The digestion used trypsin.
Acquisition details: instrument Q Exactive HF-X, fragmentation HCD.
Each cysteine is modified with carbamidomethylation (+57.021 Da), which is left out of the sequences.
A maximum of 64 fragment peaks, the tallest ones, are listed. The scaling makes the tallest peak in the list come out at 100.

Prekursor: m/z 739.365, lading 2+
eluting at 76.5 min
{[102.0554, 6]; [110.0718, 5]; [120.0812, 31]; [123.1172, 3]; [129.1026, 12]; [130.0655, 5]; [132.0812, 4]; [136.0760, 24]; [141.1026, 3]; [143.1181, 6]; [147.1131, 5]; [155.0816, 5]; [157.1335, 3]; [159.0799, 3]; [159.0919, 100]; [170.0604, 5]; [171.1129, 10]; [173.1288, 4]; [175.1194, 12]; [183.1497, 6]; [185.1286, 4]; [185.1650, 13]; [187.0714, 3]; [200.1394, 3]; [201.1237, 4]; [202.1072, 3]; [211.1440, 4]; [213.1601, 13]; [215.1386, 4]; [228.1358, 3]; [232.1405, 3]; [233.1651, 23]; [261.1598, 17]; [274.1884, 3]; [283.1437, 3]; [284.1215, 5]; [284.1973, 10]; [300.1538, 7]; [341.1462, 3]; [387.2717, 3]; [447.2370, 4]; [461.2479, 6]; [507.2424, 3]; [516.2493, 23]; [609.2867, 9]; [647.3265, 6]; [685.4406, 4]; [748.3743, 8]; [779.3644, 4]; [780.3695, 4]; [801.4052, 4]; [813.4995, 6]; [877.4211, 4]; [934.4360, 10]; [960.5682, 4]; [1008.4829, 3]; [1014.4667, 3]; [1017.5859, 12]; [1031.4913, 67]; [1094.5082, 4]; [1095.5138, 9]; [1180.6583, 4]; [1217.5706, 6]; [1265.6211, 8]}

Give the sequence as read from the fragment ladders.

A precursor at m/z 739.365 with charge 2+ means a neutral mass of 1476.715 Da.

Reading the y ions from the C-terminus, with water plus a proton (19.018) as the start:
y1 175.1194: +156.1016 = R
y2 232.1405: +57.0211 = G
y4 461.2479: +229.1074 = perhaps Q + T (order unknown)
y5 647.3265: +186.0786 = W
y6 748.3743: +101.0478 = T
y7 877.4211: +129.0468 = E
y8 934.4360: +57.0149 = G
y9 1031.4913: +97.0553 = P
y10 1217.5706: +186.0793 = W
The whole peptide (MH+) lies 260.15 above the last y ion, matching perhaps F + L/I (order unknown)

From a start of one proton (1.007), the b ions read from the N-terminal end:
b2 261.1598: +260.1525 = perhaps F + L/I (order unknown)
b3 447.2370: +186.0772 = W

Putting the steps together: (260.1525 Da)WPGETW(229.1074 Da)GR. This is not a full sequence.

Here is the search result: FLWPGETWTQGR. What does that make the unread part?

Gap 260.1525 -> FL (260.152)
Gap 229.1074 -> TQ (229.106)
Whole peptide: calculated 1476.715 Da, measured 1476.715.

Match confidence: firm, 99%
Fragment annotation: E immonium (102.0554), F immonium (120.0812), internal-PG (155.0816), W immonium (159.0919), y1 (175.1194), internal-GE (187.0714), y2 (232.1405), a2 (233.1651), b2 (261.1598), b3 (447.2370), y4 (461.2479), y9-H2O²⁺ (507.2424), y9²⁺ (516.2493), y10²⁺ (609.2867), y5 (647.3265), y6 (748.3743), y7 (877.4211), y8 (934.4360), y9-NH3 (1014.4667), y9 (1031.4913), y10 (1217.5706)